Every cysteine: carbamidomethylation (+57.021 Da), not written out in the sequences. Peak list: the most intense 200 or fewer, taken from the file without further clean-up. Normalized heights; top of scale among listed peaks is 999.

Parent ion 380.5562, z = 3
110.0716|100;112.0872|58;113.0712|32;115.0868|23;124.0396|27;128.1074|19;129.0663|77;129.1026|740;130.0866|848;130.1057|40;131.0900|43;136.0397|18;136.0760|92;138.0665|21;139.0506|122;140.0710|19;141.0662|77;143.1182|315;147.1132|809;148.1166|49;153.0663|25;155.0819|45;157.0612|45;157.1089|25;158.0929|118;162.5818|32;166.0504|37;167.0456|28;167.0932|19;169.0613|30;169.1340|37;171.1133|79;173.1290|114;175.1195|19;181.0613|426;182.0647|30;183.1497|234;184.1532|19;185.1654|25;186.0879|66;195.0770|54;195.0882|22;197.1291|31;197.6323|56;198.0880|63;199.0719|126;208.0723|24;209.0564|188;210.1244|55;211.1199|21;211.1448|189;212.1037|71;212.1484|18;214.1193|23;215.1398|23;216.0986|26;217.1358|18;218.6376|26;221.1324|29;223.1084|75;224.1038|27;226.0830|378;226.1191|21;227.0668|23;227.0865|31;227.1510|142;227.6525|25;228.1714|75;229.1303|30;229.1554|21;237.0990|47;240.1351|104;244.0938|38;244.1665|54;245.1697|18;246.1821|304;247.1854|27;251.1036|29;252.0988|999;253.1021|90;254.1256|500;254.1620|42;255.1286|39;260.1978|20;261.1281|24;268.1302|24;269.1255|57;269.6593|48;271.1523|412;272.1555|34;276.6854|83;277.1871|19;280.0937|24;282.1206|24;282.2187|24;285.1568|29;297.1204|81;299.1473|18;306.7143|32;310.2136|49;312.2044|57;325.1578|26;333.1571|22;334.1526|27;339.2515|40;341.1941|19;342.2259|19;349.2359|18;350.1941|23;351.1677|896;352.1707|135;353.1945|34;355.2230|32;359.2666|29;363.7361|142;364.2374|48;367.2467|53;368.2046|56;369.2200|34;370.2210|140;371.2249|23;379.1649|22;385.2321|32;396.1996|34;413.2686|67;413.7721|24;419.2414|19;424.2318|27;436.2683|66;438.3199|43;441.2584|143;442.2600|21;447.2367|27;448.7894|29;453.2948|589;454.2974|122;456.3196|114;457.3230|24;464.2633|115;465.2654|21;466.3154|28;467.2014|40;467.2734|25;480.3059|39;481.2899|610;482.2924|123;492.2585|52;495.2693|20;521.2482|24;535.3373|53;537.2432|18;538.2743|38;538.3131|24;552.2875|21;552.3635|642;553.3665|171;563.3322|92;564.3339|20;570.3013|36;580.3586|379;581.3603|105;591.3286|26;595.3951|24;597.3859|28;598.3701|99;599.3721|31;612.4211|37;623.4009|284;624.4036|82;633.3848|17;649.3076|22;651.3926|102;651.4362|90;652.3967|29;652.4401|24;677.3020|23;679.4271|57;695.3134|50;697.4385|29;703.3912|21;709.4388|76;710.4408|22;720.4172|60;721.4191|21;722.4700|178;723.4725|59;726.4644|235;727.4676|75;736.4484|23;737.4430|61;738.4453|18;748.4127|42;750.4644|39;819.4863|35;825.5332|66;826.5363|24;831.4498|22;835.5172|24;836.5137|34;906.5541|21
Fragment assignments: 147.11 = y1 +K, 246.18 = y2 +V, 359.27 = y3 +I, 456.32 = y4 +P, 612.42 = y5 +R, 306.71 = y5++, 726.46 = y6 +N, 363.74 = y6++, 825.53 = y7 +V, 413.27 = y7++, 448.79 = y8++ +A, 244.09 = b2 +EN, 129.10 = y1-H2O, 130.09 = y1-NH3, 228.17 = y2-H2O, 229.16 = y2-NH3, 595.40 = y5-NH3, 709.44 = y6-NH3, 355.22 = y6-NH3++, 226.08 = b2-H2O, 227.07 = b2-NH3, 297.12 = b3-H2O, 216.10 = a2, 285.16 = int(NAV), 310.21 = int(PIV), 367.25 = int(RPI), 368.20 = int(NRP), 370.22 = int(VNR), 441.26 = int(AVNR), 466.32 = int(RPIV), 467.27 = int(VNRP), 481.29 = int(NRPI), 112.09 = imm. R-NH3, 130.11 = y1-H2O isotope, 131.09 = y1-NH3 isotope, 148.12 = y1 isotope, 227.09 = b2-H2O isotope, 247.19 = y2 isotope, 364.24 = y6++ isotope, 371.22 = int(VNR) isotope, 413.77 = y7++ isotope, 442.26 = int(AVNR) isotope, 457.32 = y4 isotope, 482.29 = int(NRPI) isotope, 710.44 = y6-NH3 isotope, 727.47 = y6 isotope, 826.54 = y7 isotope
Peptide: ENAVNRPIVK 0.99
Calculated mass: 1138.6459 Da
Explained intensity: 33%
Cleavages seen: 8 of 9
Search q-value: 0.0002
From protein: Cell shape-determining protein MreC (mreC, D5RAW3)
Residues: 267-276
Species: Fusobacterium nucleatum
Measured neutral mass: 1138.647 Da
Residues whose order the peaks leave open: E1-N2

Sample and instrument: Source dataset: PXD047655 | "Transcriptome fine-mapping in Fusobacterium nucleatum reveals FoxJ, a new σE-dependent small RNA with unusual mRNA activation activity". Source organism: Fusobacterium nucleatum subsp. nucleatum ATCC 23726. The sample: strain: ATCC 23726; material: cells; genome: NZ_CP028109.1. Proteins were cut into peptides with trypsin. Data were collected with HCD fragmentation on Orbitrap Fusion.